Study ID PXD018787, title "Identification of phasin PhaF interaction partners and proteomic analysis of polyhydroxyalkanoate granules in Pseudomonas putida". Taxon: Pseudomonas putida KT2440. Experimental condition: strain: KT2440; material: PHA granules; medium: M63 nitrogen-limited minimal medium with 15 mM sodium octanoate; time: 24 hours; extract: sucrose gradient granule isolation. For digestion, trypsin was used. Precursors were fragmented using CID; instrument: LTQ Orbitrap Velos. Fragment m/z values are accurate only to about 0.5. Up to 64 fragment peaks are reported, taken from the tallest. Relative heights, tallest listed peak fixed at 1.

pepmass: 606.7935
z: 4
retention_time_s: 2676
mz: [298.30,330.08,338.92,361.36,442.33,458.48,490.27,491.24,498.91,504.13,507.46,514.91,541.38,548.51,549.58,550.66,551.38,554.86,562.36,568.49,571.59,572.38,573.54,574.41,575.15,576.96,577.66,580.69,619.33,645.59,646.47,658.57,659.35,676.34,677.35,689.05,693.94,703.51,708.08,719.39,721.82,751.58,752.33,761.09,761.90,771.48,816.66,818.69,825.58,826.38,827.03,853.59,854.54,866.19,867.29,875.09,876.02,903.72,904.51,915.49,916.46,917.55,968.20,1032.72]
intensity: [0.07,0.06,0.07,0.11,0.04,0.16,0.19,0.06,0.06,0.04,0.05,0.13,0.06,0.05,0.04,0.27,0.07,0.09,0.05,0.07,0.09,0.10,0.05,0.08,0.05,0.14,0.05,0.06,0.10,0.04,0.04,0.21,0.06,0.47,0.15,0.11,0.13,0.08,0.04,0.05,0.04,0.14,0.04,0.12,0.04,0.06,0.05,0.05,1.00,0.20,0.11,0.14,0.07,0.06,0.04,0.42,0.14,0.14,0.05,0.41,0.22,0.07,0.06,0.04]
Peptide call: [Carbamidomethyl]-IDKELDAANHQLDEVGEEVSR (very low, 25%) or IDKELD[Carbamidomethyl]AANHQLDEVGEEVSR (very low, 15%) or ID[Carbamidomethyl]KELDAANHQLDEVGEEVSR (very low, 15%) or IDKE[Carbamidomethyl]LDAANHQLDEVGEEVSR (very low, 10%)
Fragment ions for the first candidate:
b14^2+ 825.58
y6 676.34
b15^2+ 875.09
b14^3+ 550.66
y4 490.27
y6 M+1 677.35
b16^2+ 903.72
b13^2+ 761.09
y3 361.36
b18^3+ 689.05
y5 619.33
b12^2+ 703.51
b17^2+ 968.20
y4 M+1 491.24
b6 771.48
b18^2+ 1032.72